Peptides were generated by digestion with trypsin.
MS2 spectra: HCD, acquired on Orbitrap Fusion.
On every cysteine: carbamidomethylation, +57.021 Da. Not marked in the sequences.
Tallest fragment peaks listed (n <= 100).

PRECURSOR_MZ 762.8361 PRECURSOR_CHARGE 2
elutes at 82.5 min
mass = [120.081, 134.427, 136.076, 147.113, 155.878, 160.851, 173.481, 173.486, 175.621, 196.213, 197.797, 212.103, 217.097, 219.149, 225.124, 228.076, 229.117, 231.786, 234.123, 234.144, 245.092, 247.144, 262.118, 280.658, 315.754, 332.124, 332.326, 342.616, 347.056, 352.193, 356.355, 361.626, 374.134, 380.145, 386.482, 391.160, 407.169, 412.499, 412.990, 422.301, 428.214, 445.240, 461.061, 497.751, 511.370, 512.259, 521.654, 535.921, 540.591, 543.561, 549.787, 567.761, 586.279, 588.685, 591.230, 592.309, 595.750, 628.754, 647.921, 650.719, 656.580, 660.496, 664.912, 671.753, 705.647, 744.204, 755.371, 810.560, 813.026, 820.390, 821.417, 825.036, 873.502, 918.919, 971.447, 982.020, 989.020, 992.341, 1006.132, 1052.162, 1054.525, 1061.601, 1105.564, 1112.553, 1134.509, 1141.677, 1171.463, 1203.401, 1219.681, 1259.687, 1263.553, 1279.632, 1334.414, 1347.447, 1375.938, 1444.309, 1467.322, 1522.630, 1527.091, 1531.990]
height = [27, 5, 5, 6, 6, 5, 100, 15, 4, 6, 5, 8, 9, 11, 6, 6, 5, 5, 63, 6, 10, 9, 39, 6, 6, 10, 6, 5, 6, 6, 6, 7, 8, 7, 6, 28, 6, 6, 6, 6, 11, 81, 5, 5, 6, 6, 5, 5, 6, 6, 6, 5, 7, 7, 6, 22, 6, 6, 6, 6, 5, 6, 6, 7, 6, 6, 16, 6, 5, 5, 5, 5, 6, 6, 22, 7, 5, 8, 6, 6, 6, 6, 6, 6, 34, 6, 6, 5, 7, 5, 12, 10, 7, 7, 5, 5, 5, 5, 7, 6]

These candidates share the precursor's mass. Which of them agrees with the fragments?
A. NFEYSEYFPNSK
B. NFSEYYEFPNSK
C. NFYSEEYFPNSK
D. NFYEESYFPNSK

The answer is NFEYSEYFPNSK, option A. In terms of matched b and y ions, the counts are 11 for A, 6 for B, 7 for C and 8 for D.

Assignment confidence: 0.99
Annotation:
  147.11 y1
  234.14 y2
  445.24 y4
  592.31 y5
  755.37 y6
  971.45 y8
  1134.51 y9
  567.76 y9++
  1263.55 y10
  262.12 b2
  391.16 b3
  428.21 y4-NH3
  245.09 b2-NH3
  374.13 b3-NH3
  234.12 a2
  380.15 int EYS
  120.08 immonium F
  136.08 immonium Y